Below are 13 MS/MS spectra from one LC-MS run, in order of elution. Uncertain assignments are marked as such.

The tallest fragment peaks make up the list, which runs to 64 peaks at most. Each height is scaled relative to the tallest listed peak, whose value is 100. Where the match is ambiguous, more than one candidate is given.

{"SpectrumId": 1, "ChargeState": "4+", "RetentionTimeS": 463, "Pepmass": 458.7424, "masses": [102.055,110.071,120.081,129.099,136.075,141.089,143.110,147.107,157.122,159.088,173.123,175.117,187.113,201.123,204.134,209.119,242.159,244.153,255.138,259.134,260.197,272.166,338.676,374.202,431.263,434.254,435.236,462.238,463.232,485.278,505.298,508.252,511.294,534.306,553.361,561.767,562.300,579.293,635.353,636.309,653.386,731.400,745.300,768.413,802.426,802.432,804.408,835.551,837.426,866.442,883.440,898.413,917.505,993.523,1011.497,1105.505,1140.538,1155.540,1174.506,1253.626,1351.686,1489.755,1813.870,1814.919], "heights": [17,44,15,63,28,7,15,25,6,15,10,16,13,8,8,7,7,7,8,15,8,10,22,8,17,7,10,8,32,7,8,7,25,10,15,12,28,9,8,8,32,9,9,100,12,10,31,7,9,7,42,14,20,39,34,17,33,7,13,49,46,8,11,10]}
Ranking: {"QTIHVLEQN(deam)DRPQPR": 0.98}
Fragment ions: 102.055 = E immonium, 110.071 = H immonium, 175.117 = y1+, 463.232 = b4-NH3+, 561.767 = y9-H2O++, 562.300 = b5-NH3+, 653.386 = y5+, 768.413 = y6+, 883.440 = y7+, 1011.497 = y8+, 1140.538 = y9+, 1253.626 = y10+, 1489.755 = y12+

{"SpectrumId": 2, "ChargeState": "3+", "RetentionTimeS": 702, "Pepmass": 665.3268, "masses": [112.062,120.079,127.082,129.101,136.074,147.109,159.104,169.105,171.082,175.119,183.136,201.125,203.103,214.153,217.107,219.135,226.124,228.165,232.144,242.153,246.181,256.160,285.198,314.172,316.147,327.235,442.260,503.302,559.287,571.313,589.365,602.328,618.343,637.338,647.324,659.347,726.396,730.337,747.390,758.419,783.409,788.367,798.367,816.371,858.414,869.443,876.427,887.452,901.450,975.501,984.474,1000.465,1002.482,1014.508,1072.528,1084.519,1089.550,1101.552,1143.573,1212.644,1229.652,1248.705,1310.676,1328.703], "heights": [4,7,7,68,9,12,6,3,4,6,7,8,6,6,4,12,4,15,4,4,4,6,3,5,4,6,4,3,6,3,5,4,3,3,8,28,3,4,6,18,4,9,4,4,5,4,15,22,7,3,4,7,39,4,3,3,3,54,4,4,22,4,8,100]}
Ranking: {"QLYGHSFANVEEDKEVK selected as M+1": 0.90}
Fragment ions: 120.079 = F immonium, 136.074 = Y immonium, 214.153 = a2+, 242.153 = b2+, 246.181 = y2+, 618.343 = y5+, 747.390 = y6+, 816.371 = b7-NH3+, 858.414 = y7-H2O+, 876.427 = y7+, 975.501 = y8+, 1000.465 = b9-H2O+, 1072.528 = y9-NH3+, 1089.550 = y9+, 1143.573 = y10-NH3+

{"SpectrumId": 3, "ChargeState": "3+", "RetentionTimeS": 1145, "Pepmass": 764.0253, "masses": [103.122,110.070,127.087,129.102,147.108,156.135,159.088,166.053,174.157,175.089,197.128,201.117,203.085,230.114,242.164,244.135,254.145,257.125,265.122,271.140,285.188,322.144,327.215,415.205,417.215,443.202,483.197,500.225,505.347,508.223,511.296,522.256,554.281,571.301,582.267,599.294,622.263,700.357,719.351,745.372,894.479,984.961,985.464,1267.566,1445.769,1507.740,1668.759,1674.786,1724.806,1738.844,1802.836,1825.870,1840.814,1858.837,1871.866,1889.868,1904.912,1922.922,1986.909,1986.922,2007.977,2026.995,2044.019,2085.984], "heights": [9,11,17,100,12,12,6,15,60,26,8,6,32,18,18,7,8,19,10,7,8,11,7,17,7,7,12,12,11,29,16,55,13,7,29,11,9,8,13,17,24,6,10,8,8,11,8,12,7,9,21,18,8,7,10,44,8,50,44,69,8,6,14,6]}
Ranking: {"AMVPSGASTGIHEALEM(ox)RDGDK selected as M+2": 0.45, "another sequence or form": 0.55}
Fragment ions: 110.070 = H immonium, 129.102 = y1-H2O+, 175.089 = a2+, 203.085 = b2+, 984.961 = y19-H2O++, 985.464 = b19++, 1674.786 = y15+, 1738.844 = y17-CH4SO+, 1802.836 = y17+, 1825.870 = y18-CH4SO+, 1871.866 = y18-H2O+, 1889.868 = y18+, 1922.922 = y19-CH4SO+, 1986.922 = y19+, 2085.984 = y20+

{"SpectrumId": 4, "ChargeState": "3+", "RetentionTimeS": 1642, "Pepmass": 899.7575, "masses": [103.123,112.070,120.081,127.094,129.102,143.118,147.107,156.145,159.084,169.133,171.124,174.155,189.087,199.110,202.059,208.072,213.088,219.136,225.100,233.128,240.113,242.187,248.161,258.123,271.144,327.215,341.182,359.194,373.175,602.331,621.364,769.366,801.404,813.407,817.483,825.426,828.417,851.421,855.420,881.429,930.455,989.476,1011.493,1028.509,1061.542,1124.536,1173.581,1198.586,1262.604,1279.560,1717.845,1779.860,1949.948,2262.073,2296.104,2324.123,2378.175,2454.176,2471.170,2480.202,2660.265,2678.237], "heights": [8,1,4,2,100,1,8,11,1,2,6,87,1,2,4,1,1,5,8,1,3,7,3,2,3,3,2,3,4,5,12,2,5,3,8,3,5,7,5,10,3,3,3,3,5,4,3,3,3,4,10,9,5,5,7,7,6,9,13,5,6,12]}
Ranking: {"VKTEEDVEM(ox)SDVQQ(deam)EDPVPYITK selected as M+1": 0.35, "VKTEEDVEM(ox)SDVQQEDPVPYITK selected as M+2": 0.30, "VKTEEDVEM(ox)SDVQ(deam)QEDPVPYITK selected as M+1": 0.20}
Fragment ions under the best match: 129.102 = y1-H2O+, 248.161 = y2+, 621.364 = y5+, 801.404 = b7+, 817.483 = y7+, 930.455 = b8+, 1061.542 = y9+, 1173.581 = y10-NH3+, 1279.560 = b11+

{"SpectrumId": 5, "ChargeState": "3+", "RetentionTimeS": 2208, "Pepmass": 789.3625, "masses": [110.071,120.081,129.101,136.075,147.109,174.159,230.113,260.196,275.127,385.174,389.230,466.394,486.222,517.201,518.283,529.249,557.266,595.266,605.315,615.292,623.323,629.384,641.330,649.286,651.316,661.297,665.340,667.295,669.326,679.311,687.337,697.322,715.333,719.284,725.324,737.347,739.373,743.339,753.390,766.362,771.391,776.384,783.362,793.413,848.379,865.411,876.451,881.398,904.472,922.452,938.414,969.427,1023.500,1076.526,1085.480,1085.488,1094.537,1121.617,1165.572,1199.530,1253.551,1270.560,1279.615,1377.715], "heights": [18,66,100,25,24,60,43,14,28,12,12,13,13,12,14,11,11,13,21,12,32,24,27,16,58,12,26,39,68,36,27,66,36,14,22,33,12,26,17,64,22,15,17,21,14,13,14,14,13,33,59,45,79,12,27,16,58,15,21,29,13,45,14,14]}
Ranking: {"DDVRAPEGELGDNMQAAFDEGK selected as M+2": 0.85, "DDVRAPEGELGDN(deam)MQAAFDEGK selected as M+1": 0.05}
Fragment ions under the best match: 120.081 = F immonium, 129.101 = y1-H2O+, 486.222 = b4+, 557.266 = b5+, 595.266 = y5+, 649.286 = y6-NH3+, 737.347 = y7+, 783.362 = b7+, 848.379 = y8-NH3+, 865.411 = y8+, 969.427 = b9+

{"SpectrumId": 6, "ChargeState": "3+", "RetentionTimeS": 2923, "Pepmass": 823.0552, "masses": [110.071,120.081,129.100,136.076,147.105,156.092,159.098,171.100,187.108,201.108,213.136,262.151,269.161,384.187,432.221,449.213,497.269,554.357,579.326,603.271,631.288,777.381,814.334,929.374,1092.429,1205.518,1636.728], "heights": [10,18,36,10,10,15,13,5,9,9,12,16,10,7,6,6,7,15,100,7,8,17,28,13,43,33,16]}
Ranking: {"VSSADTGVIFGNIIYDGGHGEDSR selected as M+1": 0.90}
Fragment ions: 110.071 = H immonium, 120.081 = F immonium, 136.076 = Y immonium, 187.108 = b2+, 262.151 = y2+, 603.271 = y11++, 814.334 = y8+, 929.374 = y9+, 1092.429 = y10+, 1205.518 = y11+, 1636.728 = y15+

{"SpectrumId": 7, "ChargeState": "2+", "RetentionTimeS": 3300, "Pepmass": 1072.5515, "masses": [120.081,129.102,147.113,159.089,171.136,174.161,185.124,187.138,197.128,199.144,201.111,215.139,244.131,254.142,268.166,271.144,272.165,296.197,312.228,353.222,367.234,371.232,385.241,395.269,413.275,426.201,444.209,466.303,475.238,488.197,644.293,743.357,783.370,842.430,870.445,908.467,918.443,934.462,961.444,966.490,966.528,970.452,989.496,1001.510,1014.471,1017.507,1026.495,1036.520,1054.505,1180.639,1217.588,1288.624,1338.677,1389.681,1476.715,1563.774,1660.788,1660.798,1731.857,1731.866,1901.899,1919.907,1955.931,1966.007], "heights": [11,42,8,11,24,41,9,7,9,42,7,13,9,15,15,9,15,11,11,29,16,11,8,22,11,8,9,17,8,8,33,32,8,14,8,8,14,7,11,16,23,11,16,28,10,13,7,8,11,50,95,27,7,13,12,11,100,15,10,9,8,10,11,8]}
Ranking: {"VVITAPSSTAPMFVVGVN(-nh3)EDK": 0.70, "another sequence or form": 0.30}
Fragment ions: 120.081 = F immonium, 129.102 = y1-H2O+, 147.113 = y1+, 197.128 = int IT-H2O, 199.144 = b2+, 215.139 = int IT, 244.131 = y2-H2O+, 312.228 = b3+, 395.269 = b4-H2O+, 413.275 = b4+, 444.209 = int PSSTA, 466.303 = b5-H2O+, 475.238 = int PMFV, 488.197 = y4+, 644.293 = y6+, 743.357 = y7+, 842.430 = y8+, 989.496 = y9+, 1217.588 = y11+, 1288.624 = y12+, 1389.681 = y13+, 1476.715 = y14+, 1660.788 = y16+

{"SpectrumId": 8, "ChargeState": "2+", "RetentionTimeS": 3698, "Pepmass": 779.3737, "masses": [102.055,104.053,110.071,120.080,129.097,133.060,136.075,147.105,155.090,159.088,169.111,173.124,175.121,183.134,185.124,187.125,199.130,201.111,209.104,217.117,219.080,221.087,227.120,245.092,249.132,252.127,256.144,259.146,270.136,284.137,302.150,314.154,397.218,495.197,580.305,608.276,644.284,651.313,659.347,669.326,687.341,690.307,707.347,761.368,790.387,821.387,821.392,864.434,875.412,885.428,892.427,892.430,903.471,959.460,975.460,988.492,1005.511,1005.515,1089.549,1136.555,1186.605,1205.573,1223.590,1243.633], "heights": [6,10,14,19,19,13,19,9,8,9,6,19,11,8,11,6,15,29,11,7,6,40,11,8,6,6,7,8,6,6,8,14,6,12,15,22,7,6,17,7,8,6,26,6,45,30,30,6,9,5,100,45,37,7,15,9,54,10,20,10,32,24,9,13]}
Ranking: {"AHNGDIVNAIMSLSD selected as M+1": 0.99}
Fragment ions: 104.053 = M immonium, 110.071 = H immonium, 209.104 = b2+, 495.197 = b5+, 608.276 = b6+, 707.347 = b7+, 821.392 = b8+, 864.434 = a9+, 875.412 = b9-NH3+, 892.427 = b9+, 988.492 = b10-NH3+, 1005.511 = b10+, 1136.555 = b11+, 1205.573 = b12-H2O+, 1223.590 = b12+

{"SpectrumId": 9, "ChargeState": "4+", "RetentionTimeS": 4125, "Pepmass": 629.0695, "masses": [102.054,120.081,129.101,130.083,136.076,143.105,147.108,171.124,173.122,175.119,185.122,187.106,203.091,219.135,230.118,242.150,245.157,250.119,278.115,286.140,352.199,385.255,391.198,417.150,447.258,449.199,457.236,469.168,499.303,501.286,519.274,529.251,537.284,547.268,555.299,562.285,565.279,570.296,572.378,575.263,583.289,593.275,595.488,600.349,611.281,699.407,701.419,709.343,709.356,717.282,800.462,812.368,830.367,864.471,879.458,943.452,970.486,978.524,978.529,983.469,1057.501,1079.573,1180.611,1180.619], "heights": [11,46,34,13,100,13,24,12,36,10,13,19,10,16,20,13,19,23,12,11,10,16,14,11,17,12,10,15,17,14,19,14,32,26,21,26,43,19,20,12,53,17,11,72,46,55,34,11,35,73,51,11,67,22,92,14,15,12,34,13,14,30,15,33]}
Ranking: {"FTHDTDILNYLTTVGLFDDGKK": 0.99}
Cleavage: one end was not made by the enzyme
Fragment ions: 120.081 = F immonium, 129.101 = y1-H2O+, 136.076 = Y immonium, 391.198 = int LNY, 447.258 = y4+, 469.168 = int HDTD, 529.251 = b9++, 562.285 = y5+, 709.356 = y6+, 717.282 = b6+, 830.367 = b7+, 879.458 = y8+, 943.452 = b8+, 978.524 = y9+, 1057.501 = b9+, 1079.573 = y10+, 1180.619 = y11+

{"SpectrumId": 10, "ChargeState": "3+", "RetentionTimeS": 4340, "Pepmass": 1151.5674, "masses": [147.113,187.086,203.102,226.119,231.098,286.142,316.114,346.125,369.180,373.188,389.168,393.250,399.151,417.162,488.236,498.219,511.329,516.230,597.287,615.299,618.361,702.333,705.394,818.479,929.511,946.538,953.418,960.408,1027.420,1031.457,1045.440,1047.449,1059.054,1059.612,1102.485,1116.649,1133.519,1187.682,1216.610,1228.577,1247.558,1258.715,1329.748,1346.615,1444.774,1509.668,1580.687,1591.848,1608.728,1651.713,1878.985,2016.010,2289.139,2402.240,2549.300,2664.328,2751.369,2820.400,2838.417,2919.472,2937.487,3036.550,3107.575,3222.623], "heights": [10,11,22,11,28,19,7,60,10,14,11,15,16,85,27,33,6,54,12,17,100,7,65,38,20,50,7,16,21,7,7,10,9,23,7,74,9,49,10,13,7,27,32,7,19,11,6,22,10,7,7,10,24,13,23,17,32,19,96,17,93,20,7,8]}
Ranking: {"TEDAVVSSDFLGDTHSSIFDAAAGIQLSPQFVK": 0.99}
Cleavage: one end was not made by the enzyme
Fragment ions: 147.113 = y1+, 203.102 = a2+, 226.119 = int PQ, 231.098 = b2+, 286.142 = int DAV, 316.114 = int EDA, 346.125 = b3+, 373.188 = int PQF, 389.168 = a4+, 393.250 = y3+, 399.151 = b4-H2O+, 417.162 = b4+, 488.236 = a5+, 498.219 = b5-H2O+, 516.230 = b5+, 597.287 = b6-H2O+, 615.299 = b6+, 618.361 = y5+, 702.333 = b7+, 705.394 = y6+, 818.479 = y7+, 929.511 = y8-NH3+, 946.538 = y8+, 1059.054 = y20++, 1059.612 = y9+, 1116.649 = y10+, 1133.519 = b22++, 1187.682 = y11+, 1258.715 = y12+, 1329.748 = y13+, 1444.774 = y14+, 1591.848 = y15+, 1878.985 = y18+, 2289.139 = y22+, 2402.240 = y23+, 2549.300 = y24+, 2664.328 = y25+, 2751.369 = y26+, 2820.400 = y27-H2O+, 2838.417 = y27+, 2919.472 = y28-H2O+, 2937.487 = y28+, 3036.550 = y29+, 3107.575 = y30+, 3222.623 = y31+

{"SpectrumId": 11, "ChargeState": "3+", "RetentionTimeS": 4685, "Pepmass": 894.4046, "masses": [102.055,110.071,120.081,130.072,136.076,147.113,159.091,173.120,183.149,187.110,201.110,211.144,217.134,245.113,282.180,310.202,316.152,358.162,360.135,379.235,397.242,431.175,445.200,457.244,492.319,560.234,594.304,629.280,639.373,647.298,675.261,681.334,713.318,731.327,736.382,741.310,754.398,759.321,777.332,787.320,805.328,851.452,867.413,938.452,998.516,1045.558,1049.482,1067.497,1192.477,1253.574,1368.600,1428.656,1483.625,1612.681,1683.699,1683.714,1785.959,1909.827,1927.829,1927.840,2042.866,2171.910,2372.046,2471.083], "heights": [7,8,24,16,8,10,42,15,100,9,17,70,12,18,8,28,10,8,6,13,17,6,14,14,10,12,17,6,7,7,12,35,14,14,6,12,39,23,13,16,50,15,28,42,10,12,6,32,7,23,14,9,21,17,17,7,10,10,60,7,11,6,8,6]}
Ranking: {"PIVSIEDPFAEDDWEAWSHFYK": 0.90}
Cleavage: one end was not made by the enzyme
Fragment ions: 102.055 = E immonium, 110.071 = H immonium, 120.081 = F immonium, 136.076 = Y immonium, 147.113 = y1+, 159.091 = W immonium, 183.149 = a2+, 187.110 = int VS, 211.144 = b2+, 358.162 = int IED, 379.235 = b4-H2O+, 397.242 = b4+, 457.244 = y3+, 492.319 = b5-H2O+, 560.234 = int PFAED, 594.304 = y4+, 639.373 = b6+, 675.261 = int PFAEDD, 681.334 = y5+, 736.382 = b7-H2O+, 754.398 = b7+, 851.452 = b8+, 867.413 = y6+, 938.452 = y7+, 998.516 = b9+, 1049.482 = y8-H2O+, 1067.497 = y8+, 1253.574 = y9+, 1368.600 = y10+, 1428.656 = b13+, 1483.625 = y11+, 1612.681 = y12+, 1683.714 = y13+, 1909.827 = y15-H2O+, 1927.829 = y15+, 2042.866 = y16+, 2171.910 = y17+, 2372.046 = b20+, 2471.083 = y20+

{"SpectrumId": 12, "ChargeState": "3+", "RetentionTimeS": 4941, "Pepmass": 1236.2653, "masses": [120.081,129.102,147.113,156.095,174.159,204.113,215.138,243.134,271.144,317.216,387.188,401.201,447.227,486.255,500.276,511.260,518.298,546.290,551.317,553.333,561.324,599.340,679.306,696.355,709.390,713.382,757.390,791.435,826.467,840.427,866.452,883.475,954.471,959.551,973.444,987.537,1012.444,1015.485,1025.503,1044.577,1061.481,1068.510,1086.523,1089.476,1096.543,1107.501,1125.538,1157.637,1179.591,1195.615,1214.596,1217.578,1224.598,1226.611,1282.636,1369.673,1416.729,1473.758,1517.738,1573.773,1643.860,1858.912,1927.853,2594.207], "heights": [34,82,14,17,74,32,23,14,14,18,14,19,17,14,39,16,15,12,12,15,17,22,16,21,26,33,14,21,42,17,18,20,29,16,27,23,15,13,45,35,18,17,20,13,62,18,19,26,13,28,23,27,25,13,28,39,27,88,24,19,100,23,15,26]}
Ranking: {"ELFGVPDTHEVFFLQGGGTTGFSSVAANMSAAYLGK selected as M+1": 0.75, "ELFGVPDTHEVFFLQ(deam)GGGTTGFSSVAANMSAAYLGK": 0.15}
Fragment ions under the best match: 120.081 = F immonium, 129.102 = y1-H2O+, 147.113 = y1+, 215.138 = a2+, 243.134 = b2+, 317.216 = y3+, 447.227 = b4+, 518.298 = a5+, 546.290 = b5+, 551.317 = y5+, 679.306 = int PDTHEV, 709.390 = y7+, 840.427 = y8+, 954.471 = y9+, 1025.503 = y10+, 1086.523 = b21-H2O++, 1096.543 = y11+, 1107.501 = b10-H2O+, 1125.538 = b10+, 1195.615 = y12+, 1224.598 = b11+, 1282.636 = y13+, 1369.673 = y14+, 1573.773 = y16+

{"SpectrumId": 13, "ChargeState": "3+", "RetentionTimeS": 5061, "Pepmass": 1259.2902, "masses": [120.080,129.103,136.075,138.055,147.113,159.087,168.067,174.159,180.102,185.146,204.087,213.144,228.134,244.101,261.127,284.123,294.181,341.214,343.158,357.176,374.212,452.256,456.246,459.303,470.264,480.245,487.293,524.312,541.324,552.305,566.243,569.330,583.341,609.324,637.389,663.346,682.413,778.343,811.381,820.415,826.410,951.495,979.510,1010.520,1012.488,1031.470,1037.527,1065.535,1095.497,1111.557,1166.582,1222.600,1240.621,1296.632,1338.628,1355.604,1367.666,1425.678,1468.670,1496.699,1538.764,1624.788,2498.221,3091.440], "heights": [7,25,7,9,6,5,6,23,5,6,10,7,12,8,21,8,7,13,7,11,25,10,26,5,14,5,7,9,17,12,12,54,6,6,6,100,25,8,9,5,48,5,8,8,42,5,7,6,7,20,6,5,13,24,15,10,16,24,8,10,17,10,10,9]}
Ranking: {"IVENLIPADPANPDSTEM(ox)LIQEAGQVWYPNSAFK selected as M+2": 0.55, "IVENLIP(ox)ADPANPDSTEMLIQEAGQVWYPNSAFK selected as M+2": 0.10, "IVENLIPADP(ox)ANPDSTEMLIQEAGQVWYPNSAFK selected as M+2": 0.10, "IVENLIPADPANP(ox)DSTEMLIQEAGQVWYPNSAFK selected as M+2": 0.10, "another sequence or form": 0.15}
Fragment ions under the best match: 120.080 = F immonium, 129.103 = y1-H2O+, 136.075 = Y immonium, 147.113 = y1+, 228.134 = int NL, 261.127 = int M(ox)L, 284.123 = int PAD, 294.181 = y2+, 343.158 = int VEN, 357.176 = int ENL, 374.212 = int M(ox)LI, 456.246 = b4+, 470.264 = int ENLI, 552.305 = b5-NH3+, 569.330 = b5+, 663.346 = y6+, 682.413 = b6+, 826.410 = y7+, 1012.488 = y8+, 1111.557 = y9+, 1222.600 = y10-NH3+, 1296.632 = y11+, 1367.666 = y12+, 1624.788 = y14+

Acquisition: Proteins were cut into peptides with trypsin.